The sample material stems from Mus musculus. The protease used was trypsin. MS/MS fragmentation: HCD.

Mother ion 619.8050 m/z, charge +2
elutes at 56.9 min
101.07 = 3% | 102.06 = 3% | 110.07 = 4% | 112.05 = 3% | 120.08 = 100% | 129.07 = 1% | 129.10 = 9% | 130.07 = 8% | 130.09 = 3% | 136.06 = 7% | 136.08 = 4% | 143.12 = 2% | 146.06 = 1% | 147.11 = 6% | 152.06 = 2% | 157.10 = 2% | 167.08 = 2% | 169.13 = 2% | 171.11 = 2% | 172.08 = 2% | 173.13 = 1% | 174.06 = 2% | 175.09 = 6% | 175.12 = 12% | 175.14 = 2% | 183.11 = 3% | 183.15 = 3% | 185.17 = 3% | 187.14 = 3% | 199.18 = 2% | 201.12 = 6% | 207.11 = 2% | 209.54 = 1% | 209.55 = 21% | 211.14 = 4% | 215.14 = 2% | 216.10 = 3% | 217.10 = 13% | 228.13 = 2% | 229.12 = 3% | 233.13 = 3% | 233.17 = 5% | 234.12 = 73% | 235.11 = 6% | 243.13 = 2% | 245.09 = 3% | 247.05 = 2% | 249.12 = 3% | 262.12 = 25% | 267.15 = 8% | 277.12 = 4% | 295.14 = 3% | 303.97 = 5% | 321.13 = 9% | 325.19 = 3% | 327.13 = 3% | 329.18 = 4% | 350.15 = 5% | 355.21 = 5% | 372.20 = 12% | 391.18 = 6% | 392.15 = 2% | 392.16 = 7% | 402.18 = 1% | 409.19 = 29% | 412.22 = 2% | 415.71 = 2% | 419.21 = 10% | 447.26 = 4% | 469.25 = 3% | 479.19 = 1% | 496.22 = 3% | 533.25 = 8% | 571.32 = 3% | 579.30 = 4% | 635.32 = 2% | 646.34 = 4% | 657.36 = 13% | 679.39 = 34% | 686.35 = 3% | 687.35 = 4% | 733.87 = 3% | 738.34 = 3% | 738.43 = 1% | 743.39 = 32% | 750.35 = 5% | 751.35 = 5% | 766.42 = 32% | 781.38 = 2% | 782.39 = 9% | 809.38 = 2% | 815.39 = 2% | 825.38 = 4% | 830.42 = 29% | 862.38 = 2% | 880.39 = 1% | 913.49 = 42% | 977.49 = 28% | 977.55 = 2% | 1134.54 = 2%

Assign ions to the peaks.
y1 +R at 175.12; y3 +PM[+15.9949] at 419.21; y4 +N at 533.25; y5 +L at 646.34; y6 +P at 743.39; y6++ at 372.20; y7 +S at 830.42; y7++ at 415.71; y8 +F at 977.49; b2 +NF at 262.12; b3 +F at 409.19; b4 +S at 496.22; y3-CH4SO at 355.21; y3-NH3 at 402.18; y4-CH4SO at 469.25; y6-CH4SO at 679.39; y7-CH4SO at 766.42; y8-CH4SO at 913.49; b2-NH3 at 245.09; b3-H2O at 391.18; b3-NH3 at 392.16; b4-NH3 at 479.19; a2 at 234.12; int PL-CO at 183.15; int FS-CO at 207.11; int PL at 211.14; int FS-H2O at 217.10; int LN at 228.13; int FS at 235.11; int FF-CO at 267.15; int FF at 295.14; int PLN at 325.19; int SPLN at 412.22; imm F at 120.08

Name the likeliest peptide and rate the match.
NFFSPLNPM[+15.9949]R
Conf.: 90%
Alternatives: NFFSPLNP[+15.9949]MR (confidence 10%)
The peaks do not settle the modification site.